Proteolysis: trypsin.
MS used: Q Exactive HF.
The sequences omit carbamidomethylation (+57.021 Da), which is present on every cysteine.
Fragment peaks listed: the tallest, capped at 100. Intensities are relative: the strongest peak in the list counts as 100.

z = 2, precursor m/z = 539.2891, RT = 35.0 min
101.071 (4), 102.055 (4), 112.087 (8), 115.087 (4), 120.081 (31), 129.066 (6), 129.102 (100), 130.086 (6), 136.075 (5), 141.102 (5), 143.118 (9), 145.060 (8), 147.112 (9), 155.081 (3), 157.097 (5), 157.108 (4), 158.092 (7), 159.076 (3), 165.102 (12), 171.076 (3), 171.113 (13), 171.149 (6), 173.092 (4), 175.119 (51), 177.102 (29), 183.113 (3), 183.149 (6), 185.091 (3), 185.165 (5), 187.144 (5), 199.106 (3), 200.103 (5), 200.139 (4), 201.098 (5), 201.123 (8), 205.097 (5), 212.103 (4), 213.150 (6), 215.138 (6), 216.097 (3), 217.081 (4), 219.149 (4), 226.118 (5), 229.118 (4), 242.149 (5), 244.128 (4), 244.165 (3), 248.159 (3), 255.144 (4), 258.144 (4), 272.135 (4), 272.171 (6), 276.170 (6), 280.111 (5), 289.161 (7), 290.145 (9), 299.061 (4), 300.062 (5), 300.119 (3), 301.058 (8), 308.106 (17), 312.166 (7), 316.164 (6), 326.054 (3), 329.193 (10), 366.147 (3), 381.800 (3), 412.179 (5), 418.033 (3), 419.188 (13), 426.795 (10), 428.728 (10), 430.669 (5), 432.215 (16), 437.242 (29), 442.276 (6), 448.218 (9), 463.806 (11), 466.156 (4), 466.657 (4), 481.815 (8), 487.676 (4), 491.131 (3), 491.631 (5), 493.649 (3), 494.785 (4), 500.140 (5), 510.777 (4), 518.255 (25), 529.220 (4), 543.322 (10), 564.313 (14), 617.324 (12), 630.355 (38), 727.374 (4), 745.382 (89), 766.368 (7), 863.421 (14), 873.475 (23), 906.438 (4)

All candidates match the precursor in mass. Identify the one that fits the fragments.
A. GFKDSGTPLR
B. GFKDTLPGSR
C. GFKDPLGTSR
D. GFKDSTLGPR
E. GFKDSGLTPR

D (GFKDSTLGPR).

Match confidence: high
Peaks accounted for:
imm. R-NH3	112.087
imm. F	120.081
y1-H2O	157.108
y1-NH3	158.092
y1	175.119
a2	177.102
b2	205.097
y2-NH3	255.144
y2	272.171
y3-NH3	312.166
b3-NH3	316.164
y3	329.193
y8-NH3++	428.728
y8++	437.242
y4	442.276
b4	448.218
y9++	510.777
y5	543.322
y6	630.355
y7-H2O	727.374
y7	745.382
y8	873.475